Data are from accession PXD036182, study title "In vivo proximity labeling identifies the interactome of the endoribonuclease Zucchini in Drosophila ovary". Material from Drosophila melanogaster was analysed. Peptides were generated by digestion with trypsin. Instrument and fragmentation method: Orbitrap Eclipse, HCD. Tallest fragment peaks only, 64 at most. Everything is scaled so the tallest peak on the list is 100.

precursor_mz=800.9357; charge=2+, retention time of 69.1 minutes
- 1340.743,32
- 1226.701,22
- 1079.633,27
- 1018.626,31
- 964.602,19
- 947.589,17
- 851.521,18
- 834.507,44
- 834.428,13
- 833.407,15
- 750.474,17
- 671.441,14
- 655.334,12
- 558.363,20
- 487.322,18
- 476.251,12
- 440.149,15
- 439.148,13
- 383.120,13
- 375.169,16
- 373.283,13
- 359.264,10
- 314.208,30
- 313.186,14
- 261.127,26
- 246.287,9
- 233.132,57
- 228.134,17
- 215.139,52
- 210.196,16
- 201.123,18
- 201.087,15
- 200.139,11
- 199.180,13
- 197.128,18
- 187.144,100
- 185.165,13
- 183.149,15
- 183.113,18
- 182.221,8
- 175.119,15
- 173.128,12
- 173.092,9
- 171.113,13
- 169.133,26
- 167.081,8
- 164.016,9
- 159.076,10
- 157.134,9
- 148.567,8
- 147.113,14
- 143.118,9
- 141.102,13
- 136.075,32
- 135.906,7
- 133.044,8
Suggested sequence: M[Oxidation]LNFDITYTILLK
Probability: 99%
Modified residues: oxidation on M1; Molecular formula: C75H121N15O21S; Error: -0.9 ppm; From protein: Eukaryotic translation initiation factor 3 subunit K (eIF3k, Q9W2D9); Protein positions: 64-76; Observed mass: 1599.857 Da; Order not shown by the fragments: M1-L2, Y8-I10
Assigned peaks:
136.08	Y immonium
147.11	y1
197.13	b2-CH4SO
233.13	a2
261.13	b2
373.28	y3
375.17	b3
750.47	y6
851.52	y7
964.60	y8
1079.63	y9
1226.70	y10
1340.74	y11